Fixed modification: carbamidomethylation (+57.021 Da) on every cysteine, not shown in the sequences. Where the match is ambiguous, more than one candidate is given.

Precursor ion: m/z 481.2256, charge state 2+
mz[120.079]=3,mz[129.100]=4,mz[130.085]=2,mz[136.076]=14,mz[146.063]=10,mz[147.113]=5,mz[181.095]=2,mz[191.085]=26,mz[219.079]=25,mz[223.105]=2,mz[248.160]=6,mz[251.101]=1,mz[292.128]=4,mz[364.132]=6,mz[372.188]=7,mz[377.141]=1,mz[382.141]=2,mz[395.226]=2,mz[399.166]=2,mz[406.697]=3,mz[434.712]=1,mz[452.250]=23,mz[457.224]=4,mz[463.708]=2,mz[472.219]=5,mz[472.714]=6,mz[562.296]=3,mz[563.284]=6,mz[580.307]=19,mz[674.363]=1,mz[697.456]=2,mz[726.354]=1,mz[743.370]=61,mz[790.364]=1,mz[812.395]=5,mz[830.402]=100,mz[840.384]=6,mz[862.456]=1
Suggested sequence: MSYQGFTK
Reliability: 99%
Formula: C43H64N10O13S
Theoretical neutral mass: 960.4375 Da
Bond coverage: 7 of 7
Observed mass: 960.437 Da
Peak assignments: immonium F (120.079) | y1-18 (129.100) | y1-17 (130.085) | immonium Y (136.076) | y1 (147.113) | a2 (191.085) | b2 (219.079) | SY-28 internal (223.105) | y2 (248.160) | SY internal (251.101) | YQ internal (292.128) | b3-18 (364.132) | y6^2 (372.188) | b3 (382.141) | y3 (395.226) | y7-18^2 (406.697) | y4 (452.250) | precursor-18^2 (472.219) | precursor-17^2 (472.714) | y5-18 (562.296) | y5-17 (563.284) | y5 (580.307) | y6 (743.370) | y7-18 (812.395) | y7 (830.402)

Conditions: The sample originates from Homo sapiens. Ions fragmented via HCD.